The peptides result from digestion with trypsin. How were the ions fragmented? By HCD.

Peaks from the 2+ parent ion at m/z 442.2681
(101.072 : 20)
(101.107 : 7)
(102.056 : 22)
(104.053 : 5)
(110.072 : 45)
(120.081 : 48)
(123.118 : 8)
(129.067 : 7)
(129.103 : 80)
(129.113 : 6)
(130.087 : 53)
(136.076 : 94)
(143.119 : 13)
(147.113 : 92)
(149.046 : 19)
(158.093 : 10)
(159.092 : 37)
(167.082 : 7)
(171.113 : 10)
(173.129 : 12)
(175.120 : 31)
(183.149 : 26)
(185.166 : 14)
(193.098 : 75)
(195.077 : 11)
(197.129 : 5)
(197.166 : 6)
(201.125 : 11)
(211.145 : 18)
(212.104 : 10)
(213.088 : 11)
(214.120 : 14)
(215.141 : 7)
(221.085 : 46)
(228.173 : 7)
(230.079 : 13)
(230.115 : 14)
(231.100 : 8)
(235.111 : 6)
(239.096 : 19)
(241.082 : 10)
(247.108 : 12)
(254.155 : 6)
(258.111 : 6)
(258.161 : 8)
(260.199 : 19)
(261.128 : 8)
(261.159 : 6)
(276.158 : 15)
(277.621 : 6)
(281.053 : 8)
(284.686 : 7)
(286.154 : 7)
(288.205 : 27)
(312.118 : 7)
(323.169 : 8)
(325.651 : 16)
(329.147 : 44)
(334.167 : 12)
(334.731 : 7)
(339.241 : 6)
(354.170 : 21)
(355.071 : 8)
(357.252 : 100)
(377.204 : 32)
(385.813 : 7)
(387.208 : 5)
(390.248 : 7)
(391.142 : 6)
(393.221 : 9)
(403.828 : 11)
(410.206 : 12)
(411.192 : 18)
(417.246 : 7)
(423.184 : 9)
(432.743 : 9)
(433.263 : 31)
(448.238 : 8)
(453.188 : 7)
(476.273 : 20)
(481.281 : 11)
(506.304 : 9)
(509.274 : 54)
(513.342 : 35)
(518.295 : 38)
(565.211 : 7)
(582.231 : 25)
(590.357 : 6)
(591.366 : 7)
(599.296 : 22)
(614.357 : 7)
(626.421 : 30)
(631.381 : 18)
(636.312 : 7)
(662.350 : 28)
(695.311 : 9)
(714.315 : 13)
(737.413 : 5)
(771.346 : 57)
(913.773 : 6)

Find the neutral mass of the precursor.
First m/z − 1.00728, then × 2: 882.522 Da.

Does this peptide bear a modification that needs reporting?
No, none.

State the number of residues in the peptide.
8 residues.

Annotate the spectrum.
{"y3": 357.252, "y1": 147.113, "y1-H2O": 129.103, "b5-H2O": 509.274, "y1-NH3": 130.087, "y5": 513.342, "prec-H2O++": 433.263, "y6": 626.421, "imm(E)": 102.056, "b3-NH3": 354.170, "a1": 101.072, "y2": 260.199, "b4-NH3": 411.192, "a2": 230.115, "b4-H2O": 410.206, "b2-NH3": 241.082, "imm(K)": 101.107, "b2": 258.111, "y3-H2O": 339.241, "b7": 737.413}

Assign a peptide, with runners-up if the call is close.
1. QELGVPLK: very strong

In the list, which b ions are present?
b2 and b7.

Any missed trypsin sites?
Zero missed sites.